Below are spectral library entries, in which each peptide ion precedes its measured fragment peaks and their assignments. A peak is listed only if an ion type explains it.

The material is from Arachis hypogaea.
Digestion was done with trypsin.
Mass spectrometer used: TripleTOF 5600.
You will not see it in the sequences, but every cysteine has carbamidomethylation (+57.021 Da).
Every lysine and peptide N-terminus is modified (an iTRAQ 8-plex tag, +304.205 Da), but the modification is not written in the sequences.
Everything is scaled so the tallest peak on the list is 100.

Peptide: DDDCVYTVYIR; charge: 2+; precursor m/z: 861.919
136.08	2 <Imm-Y>
175.12	4 <y1+>
420.24	6 <b1+>
434.24	1 <y3-NH3+>
451.27	2 <y3+>
535.27	7 <b2+>
650.29	4 <b3+>
651.38	1 <y5+>
810.32	2 <b4+>
814.45	2 <y6+>
909.40	3 <b5+>
913.52	1 <y7+>
1072.45	1 <b6+>
1073.54	8 <y8+>
1155.48	1 <b7-H2O+>
1188.58	6 <y9+>
1303.61	6 <y10+>
1722.82	100 <parent+>
Certainty: secure, 99%